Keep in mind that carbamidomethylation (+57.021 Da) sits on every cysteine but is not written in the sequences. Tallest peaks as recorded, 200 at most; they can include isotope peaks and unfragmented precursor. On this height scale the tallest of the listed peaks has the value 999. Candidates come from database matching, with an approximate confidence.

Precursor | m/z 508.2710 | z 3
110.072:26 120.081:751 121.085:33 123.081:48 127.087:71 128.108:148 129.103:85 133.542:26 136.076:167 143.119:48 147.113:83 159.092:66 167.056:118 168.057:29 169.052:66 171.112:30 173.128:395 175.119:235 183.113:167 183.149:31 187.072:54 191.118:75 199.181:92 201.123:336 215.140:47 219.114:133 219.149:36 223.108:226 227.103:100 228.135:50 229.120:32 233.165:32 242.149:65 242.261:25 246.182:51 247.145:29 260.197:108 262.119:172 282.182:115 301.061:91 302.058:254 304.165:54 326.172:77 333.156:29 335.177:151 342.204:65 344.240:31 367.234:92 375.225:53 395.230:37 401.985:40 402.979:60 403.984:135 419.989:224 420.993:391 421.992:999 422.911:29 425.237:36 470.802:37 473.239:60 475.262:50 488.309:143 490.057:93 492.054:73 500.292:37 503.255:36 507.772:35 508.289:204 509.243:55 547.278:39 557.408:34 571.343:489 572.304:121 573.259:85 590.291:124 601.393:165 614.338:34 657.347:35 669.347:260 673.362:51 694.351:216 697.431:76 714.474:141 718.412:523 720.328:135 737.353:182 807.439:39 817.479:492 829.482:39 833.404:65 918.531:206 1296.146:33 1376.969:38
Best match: FNLQVALFDK[Carbamyl]ER (75%); else something else (25%)
Marked peaks: 120.081 [immonium F], 121.085 [immonium F M+1], 175.119 [y1], 262.119 [b2], 304.165 [y2], 475.262 [y3], 503.255 [b4], 573.259 [y4-NH3], 590.291 [y4], 673.362 [b6], 720.328 [y5-NH3], 737.353 [y5], 833.404 [y6-NH3]

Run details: Taxon: Pseudomonas aeruginosa BWHPSA046. Conditions of this sample: strain: PAO1; material: total cell lysate; extract: streptavidin enrichment of desthiobiotin-clicked proteins. For digestion, trypsin was used. The measurements were made on Q Exactive Plus. The software merged each recognised isotope cluster into one peak at charge 1.